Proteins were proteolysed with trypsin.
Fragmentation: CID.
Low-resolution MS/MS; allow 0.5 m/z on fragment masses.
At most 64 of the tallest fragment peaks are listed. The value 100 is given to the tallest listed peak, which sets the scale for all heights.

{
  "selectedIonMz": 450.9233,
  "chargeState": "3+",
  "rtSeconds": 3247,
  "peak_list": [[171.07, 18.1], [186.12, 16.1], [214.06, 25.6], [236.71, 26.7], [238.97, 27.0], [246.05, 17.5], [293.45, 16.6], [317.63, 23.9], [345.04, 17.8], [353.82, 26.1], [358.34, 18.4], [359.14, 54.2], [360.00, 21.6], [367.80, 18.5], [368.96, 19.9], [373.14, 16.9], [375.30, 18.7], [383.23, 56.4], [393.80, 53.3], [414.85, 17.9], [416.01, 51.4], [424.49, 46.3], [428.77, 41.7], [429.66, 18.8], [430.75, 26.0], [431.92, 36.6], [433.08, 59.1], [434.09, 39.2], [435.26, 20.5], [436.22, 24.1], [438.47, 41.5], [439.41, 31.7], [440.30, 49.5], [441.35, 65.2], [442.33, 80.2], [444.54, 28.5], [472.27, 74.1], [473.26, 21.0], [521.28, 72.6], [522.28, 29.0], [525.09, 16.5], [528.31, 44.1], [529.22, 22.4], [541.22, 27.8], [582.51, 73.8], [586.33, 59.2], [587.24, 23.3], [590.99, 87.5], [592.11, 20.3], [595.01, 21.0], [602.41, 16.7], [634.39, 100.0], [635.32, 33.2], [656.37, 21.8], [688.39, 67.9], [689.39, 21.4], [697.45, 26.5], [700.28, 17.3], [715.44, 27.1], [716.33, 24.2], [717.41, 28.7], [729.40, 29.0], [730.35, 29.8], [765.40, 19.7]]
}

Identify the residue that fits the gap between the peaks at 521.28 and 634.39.
It works out to 113.11, which fits leucine or isoleucine (L/I) (residue mass 113.08).

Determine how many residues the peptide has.
Residue count: 13.

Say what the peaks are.
y(3) = 375.30; y(4) = 472.27; y(5) = 586.33; y(6) = 717.41; y(6)^2+ = 359.14; y(7)^2+ = 416.01; y(11)^2+ = 590.99; b(2) = 171.07; b(6) = 521.28; b(7) = 634.39; b(7)^2+ = 317.63; b(8) = 765.40; b(8)^2+ = 383.23; b(9)^2+ = 440.30; y(4) isotope = 473.26; b(6) isotope = 522.28; y(5) isotope = 587.24; b(7) isotope = 635.32

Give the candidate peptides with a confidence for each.
VAGPPVIMNPISR, probability 0.99

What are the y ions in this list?
y3, y4, y5, y6, y7 and y11.

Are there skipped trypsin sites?
There are none.

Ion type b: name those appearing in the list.
b2, b6, b7, b8 and b9.